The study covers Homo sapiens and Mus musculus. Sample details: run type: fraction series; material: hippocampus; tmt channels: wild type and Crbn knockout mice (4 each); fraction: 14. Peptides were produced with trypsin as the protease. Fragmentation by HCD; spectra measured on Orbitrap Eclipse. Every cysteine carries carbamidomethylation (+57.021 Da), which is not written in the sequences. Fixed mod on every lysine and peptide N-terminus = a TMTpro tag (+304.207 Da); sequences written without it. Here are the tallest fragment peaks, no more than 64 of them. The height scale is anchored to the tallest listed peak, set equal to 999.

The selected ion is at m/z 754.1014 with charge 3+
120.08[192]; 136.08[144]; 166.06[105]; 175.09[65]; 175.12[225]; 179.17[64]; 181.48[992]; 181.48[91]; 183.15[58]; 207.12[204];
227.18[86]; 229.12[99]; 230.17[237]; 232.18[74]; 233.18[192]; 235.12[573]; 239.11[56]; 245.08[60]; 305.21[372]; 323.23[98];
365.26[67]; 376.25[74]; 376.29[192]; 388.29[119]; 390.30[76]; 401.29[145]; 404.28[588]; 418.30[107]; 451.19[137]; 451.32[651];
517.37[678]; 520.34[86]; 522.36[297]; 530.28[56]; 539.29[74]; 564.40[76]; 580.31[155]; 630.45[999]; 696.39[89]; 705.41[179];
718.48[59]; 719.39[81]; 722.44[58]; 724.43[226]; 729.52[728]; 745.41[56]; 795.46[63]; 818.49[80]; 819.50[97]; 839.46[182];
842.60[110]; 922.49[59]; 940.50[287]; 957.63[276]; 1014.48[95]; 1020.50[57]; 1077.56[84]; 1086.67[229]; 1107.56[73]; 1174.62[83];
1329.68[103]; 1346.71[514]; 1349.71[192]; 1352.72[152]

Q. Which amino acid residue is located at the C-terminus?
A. It is lysine (K).

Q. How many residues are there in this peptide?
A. The peptide is 14 residues long.

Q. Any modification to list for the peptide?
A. The answer is yes: oxidation on W12.

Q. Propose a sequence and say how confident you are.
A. VLLVIDEPHTDW[Oxidation]AK (0.90)

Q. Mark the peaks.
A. 451.32 is y1, 522.36 is y2, 724.43 is y3, 839.46 is y4, 940.50 is y5, 1077.56 is y6, 539.29 is y6^2, 1174.62 is y7, 404.28 is b1, 517.37 is b2, 630.45 is b3, 729.52 is b4, 842.60 is b5, 957.63 is b6, 1086.67 is b7, 922.49 is y5-H2O, 530.28 is y6-H2O^2, 376.29 is a1, 207.12 is int PH-CO, 227.18 is int LL, 229.12 is int ID, 235.12 is int PH, 239.11 is int HT, 245.08 is int DE, 451.19 is int PHTD, 305.21 is tag ion

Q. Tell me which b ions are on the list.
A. b1, b2, b3, b4, b5, b6 and b7.

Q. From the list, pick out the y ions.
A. y1, y2, y3, y4, y5, y6 and y7.